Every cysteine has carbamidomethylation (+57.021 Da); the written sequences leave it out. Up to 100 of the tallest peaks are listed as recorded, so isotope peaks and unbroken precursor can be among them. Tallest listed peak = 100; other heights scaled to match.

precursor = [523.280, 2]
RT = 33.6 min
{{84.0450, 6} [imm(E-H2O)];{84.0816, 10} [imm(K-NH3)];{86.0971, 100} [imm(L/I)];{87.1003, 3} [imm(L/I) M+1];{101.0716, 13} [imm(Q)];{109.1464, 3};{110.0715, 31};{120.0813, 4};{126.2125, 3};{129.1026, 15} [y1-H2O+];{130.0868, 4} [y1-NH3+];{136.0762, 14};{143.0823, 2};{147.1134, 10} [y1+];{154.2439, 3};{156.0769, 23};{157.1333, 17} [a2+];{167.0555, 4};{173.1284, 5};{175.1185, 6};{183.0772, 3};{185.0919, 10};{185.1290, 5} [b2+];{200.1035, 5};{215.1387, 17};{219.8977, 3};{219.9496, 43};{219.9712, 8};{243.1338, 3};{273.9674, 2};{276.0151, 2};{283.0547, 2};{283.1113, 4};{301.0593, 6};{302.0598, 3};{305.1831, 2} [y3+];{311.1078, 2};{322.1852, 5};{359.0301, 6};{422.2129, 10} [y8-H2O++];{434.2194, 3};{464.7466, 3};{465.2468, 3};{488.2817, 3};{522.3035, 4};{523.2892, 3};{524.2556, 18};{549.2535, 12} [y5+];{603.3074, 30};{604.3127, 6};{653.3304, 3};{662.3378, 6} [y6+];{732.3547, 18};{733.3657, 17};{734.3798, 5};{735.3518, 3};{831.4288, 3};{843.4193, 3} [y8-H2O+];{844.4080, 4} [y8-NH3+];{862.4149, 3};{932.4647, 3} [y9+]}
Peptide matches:
1. IAQALDESAK (prob. 99%)
PTMs: none | Elemental formula: C44H76N12O17 | Explained intensity: 39% | Cleavages seen: 6 of 9 | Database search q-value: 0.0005 | Protein match: Rho GTPase-activating protein 92B (RhoGAP92B, Q9VDS5) | Protein positions: 78-87 | Taxon: Drosophila melanogaster | Precursor neutral mass: 1044.545 Da

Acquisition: The analysed material came from Drosophila melanogaster. Sample conditions: material: flight muscle. The proteins underwent trypsin digestion. These are HCD spectra acquired on Q Exactive HF.